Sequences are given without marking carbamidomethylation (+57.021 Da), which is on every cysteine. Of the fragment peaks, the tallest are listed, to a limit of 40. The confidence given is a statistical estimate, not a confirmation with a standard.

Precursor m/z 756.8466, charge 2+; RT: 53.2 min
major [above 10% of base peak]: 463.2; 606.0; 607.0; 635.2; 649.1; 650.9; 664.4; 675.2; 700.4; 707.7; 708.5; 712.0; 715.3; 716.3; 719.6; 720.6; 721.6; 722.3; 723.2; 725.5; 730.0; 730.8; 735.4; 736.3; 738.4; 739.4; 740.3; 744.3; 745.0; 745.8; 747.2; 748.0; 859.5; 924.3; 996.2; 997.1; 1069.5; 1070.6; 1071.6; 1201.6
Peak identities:
* 463.2 = y5
* 649.1 = y6
* 924.3 = y8
* 1201.6 = y10
* 650.9 = y11++
* 700.4 = y12++
* 748.0 = precursor-H2O++
Peptide matches:
#1 LVVNYCDWGGSSR	0.99
Modifications: only the fixed ones
Formula: C65H97N19O21S
Calculated monoisotopic mass: 1511.6827 Da
Matched intensity: 21%
Bonds covered: 6 of 12
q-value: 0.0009
Measured neutral mass: 1511.679 Da
Order not fixed by the main ion series: N4-Y5, C6-D7, G9-R13

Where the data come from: Peptides were generated by digestion with trypsin. Peptide fragmentation: CID. Fragment m/z values are accurate only to about 0.5.